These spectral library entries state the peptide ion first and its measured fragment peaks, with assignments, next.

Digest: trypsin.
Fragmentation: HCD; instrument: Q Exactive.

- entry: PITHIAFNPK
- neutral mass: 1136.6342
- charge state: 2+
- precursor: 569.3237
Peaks
183.150 : 100 [a(2)]
244.166 : 77 [y(2)]
689.399 : 58 [y(6)]
927.508 : 57 [y(8)]
120.081 : 52 [imm(F)]
576.316 : 52 [y(5)]
464.257 : 47 [y(8)²⁺]
110.072 : 44 [imm(H)]
211.144 : 44 [b(2)]
136.076 : 43
826.458 : 36 [y(7)]
239.114 : 33 [internal TH]
129.103 : 30 [y(1)-H2O]
187.144 : 29 [internal IT-CO]
147.113 : 28 [y(1)]
413.732 : 27 [y(7)²⁺]
449.251 : 26 [b(4)]
560.318 : 22 [precursor-H2O²⁺]
894.481 : 22 [b(8)]
175.119 : 20
352.199 : 20 [internal ITH]
312.191 : 19 [b(3)]
386.241 : 18
559.808 : 18
309.175 : 18
684.346 : 16
226.156 : 16 [y(2)-H2O]
143.118 : 14
195.089 : 14
520.797 : 14 [y(9)²⁺]
1040.584 : 14 [y(9)]
358.210 : 14 [y(3)]
937.510 : 14
215.139 : 14 [internal IT]
534.338 : 13 [a(5)]
562.338 : 13 [b(5)]
505.280 : 13 [y(4)]
394.706 : 13
308.171 : 13
201.124 : 12
130.087 : 12 [y(1)-NH3]
101.071 : 12
171.112 : 12
421.255 : 12 [a(4)]
251.150 : 10 [internal HI]
173.128 : 10
998.549 : 10
633.370 : 10 [b(6)]
651.346 : 10
936.499 : 9
780.444 : 9 [b(7)]
499.776 : 9
156.078 : 9
551.303 : 9
115.087 : 9
922.532 : 8
583.300 : 8
789.413 : 8
788.405 : 8
447.747 : 8 [b(8)²⁺]
223.156 : 8 [internal HI-CO]
191.118 : 7
341.183 : 7 [y(3)-NH3]
536.318 : 7
ID confidence: firm